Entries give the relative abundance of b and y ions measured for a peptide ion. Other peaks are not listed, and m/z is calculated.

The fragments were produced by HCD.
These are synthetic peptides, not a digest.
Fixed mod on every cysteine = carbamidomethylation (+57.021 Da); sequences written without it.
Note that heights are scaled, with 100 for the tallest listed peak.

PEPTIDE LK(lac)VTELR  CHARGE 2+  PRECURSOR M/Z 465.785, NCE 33
'175.119': 14 y1
'288.203': 28 y2
'314.207': 20 b2
'322.187': 1 b5 2+
'409.243': 3 y6 2+
'413.276': 3 b3
'417.246': 4 y3
'518.293': 35 y4
'617.362': 100 y5
'643.366': 1 b5
'817.478': 35 y6

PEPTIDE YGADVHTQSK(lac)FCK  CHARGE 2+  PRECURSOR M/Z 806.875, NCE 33
'147.113': 51 y1
'221.092': 47 b2
'292.129': 36 b3
'407.156': 100 b4
'506.225': 28 b5
'643.283': 54 b6
'959.422': 31 b9
'1159.538': 27 b10
'1306.606': 40 b11

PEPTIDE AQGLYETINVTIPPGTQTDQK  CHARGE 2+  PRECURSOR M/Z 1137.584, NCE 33
'147.113': 1 y1
'200.103': 3 b2
'257.124': 7 b3
'275.171': 2 y2
'370.208': 2 b4
'390.198': 1 y3
'491.246': 1 y4
'533.272': 1 b5
'619.305': 2 y5
'662.314': 1 b6
'720.352': 3 y6
'763.362': 2 b7
'777.374': 6 y7
'874.427': 10 y8
'876.446': 2 b8
'971.479': 100 y9
'1084.563': 5 y10
'1089.557': 2 b10
'1185.611': 4 y11
'1284.679': 2 y12
'1398.722': 2 y13
'1511.806': 1 y14

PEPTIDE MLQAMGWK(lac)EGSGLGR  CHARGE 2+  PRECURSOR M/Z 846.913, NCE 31
'175.119': 12 y1
'232.140': 19 y2
'245.132': 25 b2
'345.224': 9 y3
'373.190': 55 b3
'402.246': 11 y4
'438.233': 6 y8 2+
'444.228': 37 b4
'489.278': 8 y5
'509.746': 1 b8 2+
'531.272': 5 y9 2+
'546.299': 39 y6
'559.783': 1 y10 2+
'575.268': 7 b5
'625.303': 3 y11 2+
'632.289': 3 b6
'646.294': 2 b11 2+
'675.342': 37 y7
'724.851': 2 y13 2+
'818.369': 3 b7
'875.458': 48 y8
'1018.485': 2 b8
'1061.537': 23 y9
'1118.559': 100 y10
'1147.527': 1 b9
'1204.549': 1 b10
'1249.599': 45 y11
'1320.636': 43 y12
'1348.602': 1 b12
'1448.695': 11 y13
'1461.687': 1 b13
'1561.779': 1 y14

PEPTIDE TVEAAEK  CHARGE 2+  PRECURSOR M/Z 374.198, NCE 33
'147.113': 16 y1
'201.123': 100 b2
'276.155': 6 y2
'330.166': 16 b3
'347.193': 1 y3

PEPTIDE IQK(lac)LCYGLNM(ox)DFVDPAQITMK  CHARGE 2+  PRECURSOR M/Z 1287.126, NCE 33
'147.113': 34 y1
'242.150': 37 b2
'379.201': 48 y3
'442.266': 100 b3
'492.285': 19 y4
'620.344': 23 y5
'788.433': 97 y7
'903.460': 36 y8

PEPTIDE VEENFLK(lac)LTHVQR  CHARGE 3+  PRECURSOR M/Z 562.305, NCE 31
'175.119': 30 y1
'229.118': 100 b2
'270.156': 8 y4 2+
'303.178': 30 y2
'320.680': 7 y5 2+
'358.161': 11 b3
'377.222': 11 y6 2+
'402.246': 29 y3
'466.740': 1 b7 2+
'472.204': 2 b4
'477.280': 46 y7 2+
'523.282': 1 b8 2+
'533.822': 36 y8 2+
'539.305': 45 y4
'607.356': 27 y9 2+
'619.272': 3 b5
'640.353': 67 y5
'664.378': 27 y10 2+
'728.899': 45 y11 2+
'732.356': 1 b6
'753.437': 84 y6
'755.899': 1 b12 2+
'793.420': 30 y12 2+
'953.553': 59 y7
'1066.637': 29 y8
'1213.705': 4 y9
'1283.663': 2 b10
'1327.748': 1 y10

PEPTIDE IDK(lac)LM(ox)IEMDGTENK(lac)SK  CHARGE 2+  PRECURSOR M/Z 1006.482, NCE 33
'147.113': 5 y1
'229.118': 8 b2
'234.145': 13 y2
'429.234': 100 b3
'434.261': 14 y3
'542.318': 15 b4
'548.304': 21 y4
'677.346': 9 y5
'689.354': 11 b5
'778.394': 8 y6
'835.416': 32 y7
'950.443': 21 y8
'1081.483': 25 y9
'1210.526': 32 y10
'1323.610': 18 y11
'1470.645': 15 y12
'1583.729': 5 y13

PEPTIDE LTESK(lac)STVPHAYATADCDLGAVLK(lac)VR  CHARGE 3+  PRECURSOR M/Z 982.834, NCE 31
'175.119': 27 y1
'215.139': 29 b2
'274.187': 12 y2
'343.732': 1 y5 2+
'344.182': 5 b3
'431.214': 6 b4
'474.303': 22 y3
'508.269': 2 b9 2+
'576.798': 1 b10 2+
'587.388': 40 y4
'612.317': 3 b11 2+
'631.330': 11 b5
'686.456': 37 y5
'693.849': 1 b12 2+
'718.362': 2 b6
'729.367': 3 b13 2+
'745.388': 2 y13 2+
'757.493': 15 y6
'814.515': 100 y7
'819.409': 2 b7
'872.923': 1 b16 2+
'927.599': 31 y8
'1015.531': 44 b9
'1042.625': 20 y9
'1066.994': 3 b19 2+
'1095.505': 1 b20 2+
'1115.070': 1 y20 2+
'1152.589': 1 b10
'1337.157': 1 b24 2+
'1386.690': 2 b12
'1386.692': 1 b25 2+
'1417.205': 10 y25 2+
'1457.727': 2 b13
'1558.775': 2 b14
'1629.812': 1 b15
'1744.839': 1 b16
'1931.964': 1 y17